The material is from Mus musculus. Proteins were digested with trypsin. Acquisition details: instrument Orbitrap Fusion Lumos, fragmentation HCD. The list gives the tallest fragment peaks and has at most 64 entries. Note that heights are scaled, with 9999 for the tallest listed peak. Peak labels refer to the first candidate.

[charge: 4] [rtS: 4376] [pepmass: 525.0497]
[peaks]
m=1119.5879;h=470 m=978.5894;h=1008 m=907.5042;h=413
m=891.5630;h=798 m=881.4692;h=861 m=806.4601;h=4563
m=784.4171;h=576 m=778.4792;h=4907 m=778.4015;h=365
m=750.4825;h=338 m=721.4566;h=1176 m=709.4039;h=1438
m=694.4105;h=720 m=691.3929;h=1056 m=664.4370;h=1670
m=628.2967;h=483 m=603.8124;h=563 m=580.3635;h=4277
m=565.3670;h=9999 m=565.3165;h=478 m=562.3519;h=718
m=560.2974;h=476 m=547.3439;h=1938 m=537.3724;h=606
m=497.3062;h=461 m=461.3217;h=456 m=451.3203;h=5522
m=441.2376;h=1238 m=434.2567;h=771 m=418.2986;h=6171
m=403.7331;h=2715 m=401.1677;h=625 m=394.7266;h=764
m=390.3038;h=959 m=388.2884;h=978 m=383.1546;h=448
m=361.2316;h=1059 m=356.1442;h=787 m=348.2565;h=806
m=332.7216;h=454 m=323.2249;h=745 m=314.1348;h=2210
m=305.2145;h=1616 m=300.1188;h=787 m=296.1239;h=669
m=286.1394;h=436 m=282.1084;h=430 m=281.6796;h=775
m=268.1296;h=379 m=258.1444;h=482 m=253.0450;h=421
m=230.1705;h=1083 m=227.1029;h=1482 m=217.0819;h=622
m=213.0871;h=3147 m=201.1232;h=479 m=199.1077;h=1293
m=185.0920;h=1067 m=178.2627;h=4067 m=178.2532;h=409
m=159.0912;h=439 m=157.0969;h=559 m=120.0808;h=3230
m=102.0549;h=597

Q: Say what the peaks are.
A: 451.3203: y(1) +K(+304.21) | 580.3635: y(2) +E | 709.4039: y(3) +E | 806.4601: y(4) +P | 403.7331: y(4)(2+) | 907.5042: y(5) +T | 1119.5879: y(7) +PD | 560.2974: y(7)(2+) | 603.8124: y(8)(2+) +S | 418.2986: b(1) +(+304.21)-I | 565.3670: b(2) +F | 664.4370: b(3) +V | 721.4566: b(4) +G | 778.4792: b(5) +G | 891.5630: b(6) +L | 978.5894: b(7) +S | 562.3519: y(2)-H2O | 281.6796: y(2)-H2O(2+) | 691.3929: y(3)-H2O | 394.7266: y(4)-H2O(2+) | 390.3038: a(1) | 537.3724: a(2) | 750.4825: a(5) | 157.0969: internal-VG | 185.0920: internal-SP | 199.1077: internal-TP | 201.1232: internal-LS | 213.0871: internal-PD | 217.0819: internal-DT | 227.1029: internal-PE | 258.1444: internal-GLS | 282.1084: internal-SPD-H2O | 296.1239: internal-PDT-H2O | 300.1188: internal-SPD | 314.1348: internal-PDT | 356.1442: internal-PEE | 401.1677: internal-SPDT | 102.0549: imm. E | 120.0808: imm. F | 305.2145: intact tag

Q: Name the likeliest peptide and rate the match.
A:
1) (+304.21)-IFVGGLSPDTPEEK(+304.21) | very strong

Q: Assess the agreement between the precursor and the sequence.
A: Since the calculated m/z is 525.0485, the error works out to +2.2 ppm.